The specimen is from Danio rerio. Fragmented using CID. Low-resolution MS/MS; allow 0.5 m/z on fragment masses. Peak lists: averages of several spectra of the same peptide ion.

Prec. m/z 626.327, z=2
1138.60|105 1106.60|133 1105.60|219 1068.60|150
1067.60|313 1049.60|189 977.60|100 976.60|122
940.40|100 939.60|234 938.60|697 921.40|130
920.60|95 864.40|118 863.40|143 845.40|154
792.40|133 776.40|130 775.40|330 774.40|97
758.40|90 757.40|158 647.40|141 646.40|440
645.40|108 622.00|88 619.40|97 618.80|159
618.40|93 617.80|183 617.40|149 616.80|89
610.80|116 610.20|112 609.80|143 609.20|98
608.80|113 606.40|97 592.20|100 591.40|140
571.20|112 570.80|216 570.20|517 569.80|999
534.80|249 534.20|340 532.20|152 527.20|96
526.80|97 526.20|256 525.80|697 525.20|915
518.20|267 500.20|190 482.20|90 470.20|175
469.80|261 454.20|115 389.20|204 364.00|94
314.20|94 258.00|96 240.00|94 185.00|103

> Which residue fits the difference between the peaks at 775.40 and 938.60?
It works out to 163.20, which fits tyrosine (Y) (residue mass 163.06).

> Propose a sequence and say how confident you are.
* IAEYEKELEK, probability 99%

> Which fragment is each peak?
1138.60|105[y(9)] 1106.60|133[b(9) iso1] 1105.60|219[b(9)] 1068.60|150[y(8) iso1]
1067.60|313[y(8)] 1049.60|189[none] 977.60|100[none] 976.60|122[b(8)]
940.40|100[none] 939.60|234[y(7) iso1] 938.60|697[y(7)] 921.40|130[none]
920.60|95[none] 864.40|118[none] 863.40|143[b(7)] 845.40|154[b(7)-H2O]
792.40|133[none] 776.40|130[y(6) iso1] 775.40|330[y(6)] 774.40|97[none]
758.40|90[y(6)-H2O iso1] 757.40|158[y(6)-H2O] 647.40|141[y(5) iso1] 646.40|440[y(5)]
645.40|108[none] 622.00|88[none] 619.40|97[none] 618.80|159[none]
618.40|93[none] 617.80|183[none] 617.40|149[parent-H2O++] 616.80|89[none]
610.80|116[none] 610.20|112[none] 609.80|143[none] 609.20|98[none]
608.80|113[none] 606.40|97[b(5)] 592.20|100[none] 591.40|140[none]
571.20|112[none] 570.80|216[none] 570.20|517[none] 569.80|999[y(9)++]
534.80|249[none] 534.20|340[y(8)++] 532.20|152[none] 527.20|96[none]
526.80|97[none] 526.20|256[none] 525.80|697[none] 525.20|915[none]
518.20|267[y(4)] 500.20|190[y(4)-H2O] 482.20|90[none] 470.20|175[none]
469.80|261[y(7)++] 454.20|115[none] 389.20|204[y(3)] 364.00|94[none]
314.20|94[b(3)] 258.00|96[none] 240.00|94[none] 185.00|103[b(2)]